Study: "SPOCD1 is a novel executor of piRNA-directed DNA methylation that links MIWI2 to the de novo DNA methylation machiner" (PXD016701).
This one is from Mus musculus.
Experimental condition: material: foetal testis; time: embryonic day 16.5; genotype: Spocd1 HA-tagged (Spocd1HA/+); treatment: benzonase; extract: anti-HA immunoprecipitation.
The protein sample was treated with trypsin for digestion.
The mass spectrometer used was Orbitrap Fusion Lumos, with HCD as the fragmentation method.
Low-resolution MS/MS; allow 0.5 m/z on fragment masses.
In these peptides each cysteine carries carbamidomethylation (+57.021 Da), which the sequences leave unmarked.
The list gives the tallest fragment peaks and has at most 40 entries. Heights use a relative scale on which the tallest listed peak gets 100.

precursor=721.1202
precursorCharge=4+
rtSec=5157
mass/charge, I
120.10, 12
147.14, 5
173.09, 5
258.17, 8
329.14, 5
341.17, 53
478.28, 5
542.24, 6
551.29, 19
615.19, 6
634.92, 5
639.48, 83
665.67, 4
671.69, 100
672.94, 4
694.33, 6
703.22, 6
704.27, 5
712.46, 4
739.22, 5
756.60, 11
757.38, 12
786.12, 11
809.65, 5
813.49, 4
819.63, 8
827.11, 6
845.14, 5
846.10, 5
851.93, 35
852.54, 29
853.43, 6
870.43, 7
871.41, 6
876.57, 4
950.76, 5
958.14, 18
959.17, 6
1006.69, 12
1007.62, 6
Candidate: QEAPPSFLPPEASQLKTDRPQFQNR (prob. 90%)
Mods: none
Calculated mass: 2880.4519 Da
Bond coverage: 8 of 24
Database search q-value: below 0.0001
Source protein: Heterogeneous nuclear ribonucleoprotein U-like protein 1 (Hnrnpul1, Q8VDM6)
Protein's organism: Mus musculus
Residues the ladder does not order: Q1-E2, P5-F7, P10-E11, S13-R25
Labelled peaks:
* 120.10 = imm. F
* 258.17 = b2
* 329.14 = b3
* 639.48 = y16 3+
* 671.69 = y17 3+
* 757.38 = b7
* 809.65 = y13 2+
* 819.63 = y21 3+
* 845.14 = y14 2+
* 851.93 = y22 3+ or b16-H2O 2+
* 870.43 = b8
* 958.14 = y16 2+
* 1006.69 = y17 2+